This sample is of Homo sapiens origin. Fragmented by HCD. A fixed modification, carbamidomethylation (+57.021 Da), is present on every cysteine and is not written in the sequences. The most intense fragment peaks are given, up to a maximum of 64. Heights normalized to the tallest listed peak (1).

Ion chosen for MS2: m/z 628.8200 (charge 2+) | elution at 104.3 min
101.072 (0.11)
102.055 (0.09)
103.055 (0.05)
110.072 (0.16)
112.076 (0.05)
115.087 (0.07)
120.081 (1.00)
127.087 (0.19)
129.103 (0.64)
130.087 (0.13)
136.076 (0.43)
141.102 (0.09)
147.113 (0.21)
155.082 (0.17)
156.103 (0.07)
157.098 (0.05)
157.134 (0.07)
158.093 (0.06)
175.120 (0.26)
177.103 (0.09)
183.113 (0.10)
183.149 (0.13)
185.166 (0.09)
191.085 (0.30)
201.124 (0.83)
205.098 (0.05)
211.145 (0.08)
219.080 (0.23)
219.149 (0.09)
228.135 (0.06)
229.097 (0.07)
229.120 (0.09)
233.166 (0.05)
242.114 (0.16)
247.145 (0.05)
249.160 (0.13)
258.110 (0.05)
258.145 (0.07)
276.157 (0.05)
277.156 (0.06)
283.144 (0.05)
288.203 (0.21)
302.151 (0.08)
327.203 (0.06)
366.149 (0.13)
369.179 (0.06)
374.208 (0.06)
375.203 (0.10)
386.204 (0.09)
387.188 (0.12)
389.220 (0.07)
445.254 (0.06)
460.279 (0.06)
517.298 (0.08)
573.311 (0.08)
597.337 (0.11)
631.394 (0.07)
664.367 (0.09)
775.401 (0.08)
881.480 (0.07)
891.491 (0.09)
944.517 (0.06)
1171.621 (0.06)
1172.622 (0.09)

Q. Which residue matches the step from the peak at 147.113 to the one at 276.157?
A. A residue mass of 129.043, that of glutamate (E), matches the observed gap of 129.044.

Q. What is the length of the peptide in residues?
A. It has 10 residues.

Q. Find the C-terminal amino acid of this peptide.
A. K, lysine.

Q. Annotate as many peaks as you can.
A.
147.11 y_1+
276.16 y_2+
517.30 y_4+
664.37 y_5+
891.49 y_7+
219.08 b_2+
366.15 b_3+
129.10 y_1-H2O+
130.09 y_1-NH3+
258.15 y_2-H2O+
386.20 y_3-H2O+
387.19 y_3-NH3+
775.40 y_6-NH3+
155.08 b_2-CH4SO+
302.15 b_3-CH4SO+
191.09 a_2+
375.20 internal FVQ
389.22 internal QFL
101.07 imm. Q
102.06 imm. E
120.08 imm. F

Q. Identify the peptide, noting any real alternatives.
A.
1) M[+15.9949]AFVQFLQEK [99%]